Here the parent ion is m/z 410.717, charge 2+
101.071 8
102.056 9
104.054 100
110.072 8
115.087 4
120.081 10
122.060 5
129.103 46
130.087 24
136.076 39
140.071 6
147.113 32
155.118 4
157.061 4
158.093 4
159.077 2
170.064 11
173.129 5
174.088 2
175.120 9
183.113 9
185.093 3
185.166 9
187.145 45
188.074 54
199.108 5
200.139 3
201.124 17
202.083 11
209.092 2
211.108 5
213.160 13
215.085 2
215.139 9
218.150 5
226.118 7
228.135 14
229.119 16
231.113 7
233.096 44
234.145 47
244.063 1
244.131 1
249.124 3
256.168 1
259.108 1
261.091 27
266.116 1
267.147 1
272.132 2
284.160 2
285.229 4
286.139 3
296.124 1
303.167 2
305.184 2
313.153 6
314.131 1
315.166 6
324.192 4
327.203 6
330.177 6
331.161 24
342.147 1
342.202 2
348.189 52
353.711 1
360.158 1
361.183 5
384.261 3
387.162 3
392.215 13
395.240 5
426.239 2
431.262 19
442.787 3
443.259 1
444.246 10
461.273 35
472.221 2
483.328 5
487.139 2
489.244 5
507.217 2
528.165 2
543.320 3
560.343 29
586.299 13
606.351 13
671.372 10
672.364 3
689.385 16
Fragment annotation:
147.113,y1 +K
234.145,y2 +S
348.189,y3 +N
461.273,y4 +L
560.343,y5 +V
689.385,y6 +E
261.091,b2 +ME
360.158,b3 +V
129.103,y1-H2O
130.087,y1-NH3
330.177,y3-H2O
331.161,y3-NH3
443.259,y4-H2O
444.246,y4-NH3
543.320,y5-NH3
671.372,y6-H2O
672.364,y6-NH3
342.147,b3-H2O
233.096,a2
174.088,internal NS-CO
185.166,internal VL-CO
201.124,internal EV-CO
202.083,internal NS
211.108,internal EV-H2O
213.160,internal VL
228.135,internal LN
229.119,internal EV
315.166,internal LNS
324.192,internal EVL-H2O
327.203,internal VLN
342.202,internal EVL
102.056,immonium E
104.054,immonium M
Leading candidate: MEVLNSK
Probability: 99%
Alternative assignments: none in contention
Chemical formula: C34H61N9O12S
Monoisotopic mass: 819.4160 Da
Intensity explained: 61%
Bonds covered: 6 of 6
Observed mass: 819.419 Da
Likely co-fragmented peptide: KAIAVYPQGER [z=3] - y1 175.120, b2 200.139, y3 361.183, b4 384.261, b5 483.328, y4 489.244, y5 586.299

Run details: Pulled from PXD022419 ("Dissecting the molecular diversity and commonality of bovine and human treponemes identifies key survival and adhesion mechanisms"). Sample details: material: cell pellet. Digestion was done with trypsin. MS/MS acquired on Q Exactive.